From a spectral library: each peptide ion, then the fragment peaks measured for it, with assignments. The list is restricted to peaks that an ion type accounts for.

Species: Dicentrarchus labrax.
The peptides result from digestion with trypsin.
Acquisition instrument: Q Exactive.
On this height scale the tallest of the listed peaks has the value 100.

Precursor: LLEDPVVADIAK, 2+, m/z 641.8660
102.055	16.9 (imm. E)
129.102	6.5 (y1-H2O)
130.086	5.1 (y1-NH3)
147.113	9.0 (y1)
169.133	7.8 (int. PV-CO)
197.128	8.7 (int. PV)
199.180	100.0 (a2)
201.123	3.9 (y2-NH3)
215.139	10.7 (int. LE-CO)
218.150	4.6 (y2)
227.175	43.9 (b2)
243.134	4.8 (int. LE)
296.196	6.9 (int. PVV)
312.155	5.8 (int. DPV)
331.233	5.3 (y3)
358.160	8.3 (int. LED)
406.747	9.2 (y8^2+)
411.222	3.4 (int. DPVV)
441.198	3.3 (int. EDPV)
446.260	8.1 (y4)
471.244	4.5 (b4)
482.260	14.5 (int. PVVAD)
517.298	15.9 (y5)
595.343	4.3 (int. PVVADI)
616.365	16.1 (y6)
715.435	5.3 (y7)
812.486	41.8 (y8)
927.513	13.6 (y9)
1038.545	4.3 (y10-H2O)
1056.557	16.9 (y10)
How sure: 99%

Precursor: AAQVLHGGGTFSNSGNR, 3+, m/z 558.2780
120.081	100.0 (imm. F)
143.082	29.3 (b2)
175.119	18.6 (y1)
195.088	7.8 (int. HG)
200.103	11.5 (int. AQ)
200.139	10.8 (int. QV-CO)
202.082	5.6 (int. SN)
223.155	6.3 (int. LH-CO)
228.135	6.7 (int. QV)
251.150	10.5 (int. LH)
271.140	14.1 (b3)
299.171	7.5 (int. AQV)
346.183	21.2 (y3)
350.219	10.5 (int. VLH)
370.209	10.4 (b4)
433.215	39.6 (y4)
530.231	11.6 (y5-NH3)
547.258	43.2 (y5)
595.769	16.1 (y12^2+)
617.266	14.0 (y6-NH3)
620.354	8.8 (b6)
634.290	68.2 (y6)
677.371	6.6 (b7)
756.866	8.2 (y15-H2O^2+)
781.360	18.1 (y7)
791.415	8.5 (b9)
874.457	18.0 (b10-H2O)
1035.467	7.0 (y11-H2O)
1036.452	9.3 (y11-NH3)
1053.471	39.3 (y11)
1190.532	10.6 (y12)
How sure: 99%

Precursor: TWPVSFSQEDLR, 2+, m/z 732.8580
101.072	16.6 (imm. Q)
120.081	20.2 (imm. F)
159.092	24.7 (imm. W)
175.119	26.1 (y1)
260.140	52.3 (a2)
288.134	45.2 (b2)
288.203	60.9 (y2)
589.296	14.0 (y10^2+)
747.360	18.1 (y6)
894.430	17.3 (y7)
981.464	100.0 (y8)
1080.525	21.7 (y9)
1177.582	71.8 (y10)
How sure: 99%

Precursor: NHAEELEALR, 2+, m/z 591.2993
86.097	13.3 (imm. L/I)
110.072	42.6 (imm. H)
175.119	21.7 (y1)
209.103	10.6 (int. HA)
224.114	11.9 (a2)
235.082	84.6 (b2-NH3)
252.109	100.0 (b2)
306.120	22.5 (b3-NH3)
323.146	21.5 (b3)
359.240	20.8 (y3)
488.282	11.3 (y4)
534.278	17.6 (y9^2+)
582.786	22.9 (precursor-NH3^2+)
601.365	19.7 (y5)
730.408	20.6 (y6)
859.452	59.2 (y7)
930.490	76.1 (y8)
How sure: 99%

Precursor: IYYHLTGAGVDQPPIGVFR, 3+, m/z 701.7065
157.097	5.2 (int. GV)
175.119	13.9 (y1)
183.149	10.3 (int. PI-CO)
186.087	4.6 (int. GAG)
211.144	4.9 (int. PI)
244.093	12.1 (int. DQ)
249.159	10.0 (a2)
251.150	5.9 (int. HL)
268.166	6.6 (int. PIG)
301.130	4.4 (int. YH)
322.188	6.0 (y2)
344.711	11.8 (y6^2+)
365.219	6.9 (int. PPIG)
393.237	28.8 (y7^2+)
464.193	4.9 (int. YYH)
464.286	5.5 (int. PPIGV)
478.278	20.9 (y4)
549.283	9.0 (a4)
577.276	14.4 (b4)
591.360	13.1 (y5)
688.414	65.0 (y6)
768.440	4.5 (y7-NH3)
785.466	100.0 (y7)
791.409	6.1 (b6)
848.431	5.7 (b7)
896.498	12.3 (y8-NH3)
913.523	8.8 (y8)
919.466	12.0 (b8)
976.490	32.0 (b9)
1028.553	7.6 (y9)
1075.560	10.7 (b10)
1190.584	8.7 (b11)
1318.646	8.5 (b12)
How sure: 99%